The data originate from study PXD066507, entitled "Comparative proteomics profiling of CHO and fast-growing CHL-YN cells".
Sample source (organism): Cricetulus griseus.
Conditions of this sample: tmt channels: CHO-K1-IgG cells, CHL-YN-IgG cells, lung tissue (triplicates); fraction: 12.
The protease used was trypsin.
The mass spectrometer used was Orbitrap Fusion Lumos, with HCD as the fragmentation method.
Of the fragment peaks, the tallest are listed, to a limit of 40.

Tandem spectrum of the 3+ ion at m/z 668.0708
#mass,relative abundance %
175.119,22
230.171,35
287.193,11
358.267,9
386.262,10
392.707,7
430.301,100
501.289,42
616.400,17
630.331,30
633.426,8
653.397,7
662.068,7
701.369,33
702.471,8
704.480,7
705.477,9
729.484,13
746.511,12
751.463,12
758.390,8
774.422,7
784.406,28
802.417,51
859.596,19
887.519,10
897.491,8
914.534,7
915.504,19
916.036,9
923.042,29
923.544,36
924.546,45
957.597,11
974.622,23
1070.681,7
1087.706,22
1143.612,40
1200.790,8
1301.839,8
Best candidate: (tmt)-GVDEATIIDILTK(tmt)R
Est. probability: 99%
Lower-ranked matches: none
Chemical formula: C83[13C]8H158N20[15N]2O27; Calculated mass: 2001.1876 Da; Mass error: +1.5 ppm; Bond coverage: 12 of 13; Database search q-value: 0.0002; Precursor neutral mass: 2001.191 Da
What each peak is:
- 175.119: y1
- 230.171: tag ion
- 287.193: b1
- 358.267: a2
- 386.262: b2
- 430.301: y5++
- 501.289: b3
- 616.400: y3-NH3
- 630.331: b4
- 633.426: y3
- 662.068: precursor-H2O+++
- 701.369: b5
- 729.484: y4-NH3
- 746.511: y4
- 751.463: y11++
- 774.422: a6
- 784.406: b6-H2O
- 802.417: b6
- 859.596: y5
- 897.491: b7-H2O
- 915.504: b7
- 957.597: y6-NH3
- 974.622: y6
- 1070.681: y7-NH3
- 1087.706: y7
- 1143.612: b9
- 1200.790: y8
- 1301.839: y9